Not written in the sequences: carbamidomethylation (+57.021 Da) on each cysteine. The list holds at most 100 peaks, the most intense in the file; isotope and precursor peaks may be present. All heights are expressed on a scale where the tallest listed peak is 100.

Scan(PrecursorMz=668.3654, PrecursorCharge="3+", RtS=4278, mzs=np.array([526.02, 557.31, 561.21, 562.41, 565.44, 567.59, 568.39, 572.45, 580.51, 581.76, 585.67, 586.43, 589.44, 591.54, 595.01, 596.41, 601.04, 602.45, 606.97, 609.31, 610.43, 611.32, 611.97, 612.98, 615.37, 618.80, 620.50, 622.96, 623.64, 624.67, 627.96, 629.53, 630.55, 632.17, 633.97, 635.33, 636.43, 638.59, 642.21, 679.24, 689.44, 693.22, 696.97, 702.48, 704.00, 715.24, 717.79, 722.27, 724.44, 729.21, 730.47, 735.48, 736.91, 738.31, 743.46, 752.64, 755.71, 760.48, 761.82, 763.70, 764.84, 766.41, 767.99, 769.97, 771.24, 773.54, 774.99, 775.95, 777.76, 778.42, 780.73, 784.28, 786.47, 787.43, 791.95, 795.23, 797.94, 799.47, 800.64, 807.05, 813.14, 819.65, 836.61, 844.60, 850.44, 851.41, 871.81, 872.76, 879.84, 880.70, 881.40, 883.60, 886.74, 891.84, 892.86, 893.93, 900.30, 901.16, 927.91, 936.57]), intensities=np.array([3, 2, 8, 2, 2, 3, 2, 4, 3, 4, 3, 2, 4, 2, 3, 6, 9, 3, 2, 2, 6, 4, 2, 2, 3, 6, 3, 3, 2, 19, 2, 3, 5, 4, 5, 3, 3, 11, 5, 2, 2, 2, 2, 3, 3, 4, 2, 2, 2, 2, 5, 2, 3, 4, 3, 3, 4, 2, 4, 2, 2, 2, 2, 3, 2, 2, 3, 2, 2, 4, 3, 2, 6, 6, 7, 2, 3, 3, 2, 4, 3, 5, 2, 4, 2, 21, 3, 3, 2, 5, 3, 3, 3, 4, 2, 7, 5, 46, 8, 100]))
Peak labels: 561.21 (b10²⁺) | 851.41 (b15²⁺)
Peptide call: DKFSGEKKSLPLQIEVAN (90%)
Modified residues: none
Molecular formula: C89H147N23O29
Calculated monoisotopic mass: 2002.0735 Da
Intensity explained: 6%
Cleavages seen: 2 of 17
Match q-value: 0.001
Species: Schizosaccharomyces pombe
Neutral mass: 2002.074 Da

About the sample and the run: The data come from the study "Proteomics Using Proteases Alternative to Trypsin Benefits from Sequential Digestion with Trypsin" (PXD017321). organism=Schizosaccharomyces pombe OY26. Sample conditions: strain: oy26; material: whole cell lysate; extract: in-gel digest with AspN. Proteins were digested with Asp-N. For these measurements the instrument was LTQ Orbitrap Elite and fragmentation was done by CID. Low-resolution MS/MS; allow 0.5 m/z on fragment masses.